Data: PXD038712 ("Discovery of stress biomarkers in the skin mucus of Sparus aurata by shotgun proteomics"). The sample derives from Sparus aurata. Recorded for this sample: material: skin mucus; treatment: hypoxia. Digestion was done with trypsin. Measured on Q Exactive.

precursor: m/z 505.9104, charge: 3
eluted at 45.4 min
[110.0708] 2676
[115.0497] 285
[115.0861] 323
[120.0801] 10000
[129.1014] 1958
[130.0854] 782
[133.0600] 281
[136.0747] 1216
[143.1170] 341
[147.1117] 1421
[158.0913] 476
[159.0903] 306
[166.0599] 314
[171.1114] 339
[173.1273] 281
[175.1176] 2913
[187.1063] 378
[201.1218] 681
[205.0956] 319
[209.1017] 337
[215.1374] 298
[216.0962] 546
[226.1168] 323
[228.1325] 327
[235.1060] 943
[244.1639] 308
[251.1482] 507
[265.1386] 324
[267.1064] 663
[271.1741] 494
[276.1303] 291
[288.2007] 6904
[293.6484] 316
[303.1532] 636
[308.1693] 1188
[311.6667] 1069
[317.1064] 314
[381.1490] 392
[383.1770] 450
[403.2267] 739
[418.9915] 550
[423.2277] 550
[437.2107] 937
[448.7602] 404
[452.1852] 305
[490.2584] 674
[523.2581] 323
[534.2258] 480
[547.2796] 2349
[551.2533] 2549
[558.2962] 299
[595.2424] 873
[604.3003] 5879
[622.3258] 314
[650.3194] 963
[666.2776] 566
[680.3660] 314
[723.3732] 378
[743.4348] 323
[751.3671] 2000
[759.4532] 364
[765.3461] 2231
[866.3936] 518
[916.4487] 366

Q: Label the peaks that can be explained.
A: 175.1176: y1, 288.2007: y2, 403.2267: y3, 490.2584: y4, 547.2796: y5, 604.3003: y6, 751.3671: y7, 866.3936: y8, 171.1114: b2, 308.1693: b3, 437.2107: b4, 551.2533: b5, 276.1303: b5²⁺, 650.3194: b6, 765.3461: b7, 383.1770: b7²⁺, 158.0913: y1-NH3, 271.1741: y2-NH3, 265.1386: y5-H2O²⁺, 293.6484: y6-H2O²⁺, 534.2258: b5-NH3, 143.1170: a2, 523.2581: a5, 622.3258: a6, 115.0497: int GG, 205.0956: int FG, 209.1017: int AH, 267.1064: int HE, 317.1064: int GGSD, 381.1490: int HEN, 452.1852: int AHEN, 110.0708: Imm-H, 120.0801: Imm-F

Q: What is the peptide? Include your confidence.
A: VAHENVDFGGSDIR
Est. probability: 99%

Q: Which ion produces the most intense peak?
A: At m/z 120.0801: Imm-F, corresponding to the immonium ion of phenylalanine.

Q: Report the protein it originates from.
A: Apple domain-containing protein (LOC115578350, A0A671U235), residues 284 to 297.

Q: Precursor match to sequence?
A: m/z calculated: 505.9111. Resulting error: -1.3 ppm.

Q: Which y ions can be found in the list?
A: y1, y2, y3, y4, y5, y6, y7 and y8.